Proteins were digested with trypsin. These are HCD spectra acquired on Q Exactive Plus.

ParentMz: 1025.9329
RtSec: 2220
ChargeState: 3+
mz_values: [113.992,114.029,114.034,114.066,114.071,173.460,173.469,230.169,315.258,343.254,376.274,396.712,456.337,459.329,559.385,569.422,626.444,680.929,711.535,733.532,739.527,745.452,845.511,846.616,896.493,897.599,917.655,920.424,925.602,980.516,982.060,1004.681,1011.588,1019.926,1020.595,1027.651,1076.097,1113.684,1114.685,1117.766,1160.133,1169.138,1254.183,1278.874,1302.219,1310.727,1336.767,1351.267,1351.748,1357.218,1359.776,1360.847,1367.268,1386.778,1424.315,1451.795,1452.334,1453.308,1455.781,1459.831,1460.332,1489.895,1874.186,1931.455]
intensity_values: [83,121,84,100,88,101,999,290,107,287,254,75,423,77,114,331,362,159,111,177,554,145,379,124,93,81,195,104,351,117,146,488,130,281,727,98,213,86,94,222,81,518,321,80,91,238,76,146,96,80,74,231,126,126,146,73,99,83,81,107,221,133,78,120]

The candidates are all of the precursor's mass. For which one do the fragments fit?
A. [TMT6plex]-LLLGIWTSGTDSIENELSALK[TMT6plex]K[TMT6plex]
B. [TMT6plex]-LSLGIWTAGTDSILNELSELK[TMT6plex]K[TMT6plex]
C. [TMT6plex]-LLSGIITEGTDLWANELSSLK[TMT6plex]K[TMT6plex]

Choice A, [TMT6plex]-LLLGIWTSGTDSIENELSALK[TMT6plex]K[TMT6plex]. Matches (b and y ions) = 27 for A, 5 for B and 9 for C.

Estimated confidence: firm, 99%
Annotated peaks: 230.169 -> whole tag | 315.258 -> a1 | 343.254 -> b1 | 376.274 -> y1 | 456.337 -> b2 | 459.329 -> y4^2+ | 559.385 -> y6^2+ | 569.422 -> b3 | 626.444 -> b4 | 680.929 -> y8^2+ | 711.535 -> a5 | 733.532 -> y2 | 739.527 -> b5 | 745.452 -> y9^2+ | 845.511 -> y11^2+ | 846.616 -> y3 | 917.655 -> y4 | 925.602 -> b6 | 982.060 -> y14^2+ | 1004.681 -> y5 | 1019.926 -> prec-H2O^3+ | 1076.097 -> y16^2+ | 1113.684 -> b8 | 1114.685 -> b8 isotope | 1117.766 -> y6 | 1160.133 -> y17-H2O^2+ | 1169.138 -> y17^2+ | 1254.183 -> y19^2+ | 1302.219 -> y20-NH3^2+ | 1310.727 -> y20^2+ | 1360.847 -> y8 | 1367.268 -> y21^2+ | 1386.778 -> b11 | 1489.895 -> y9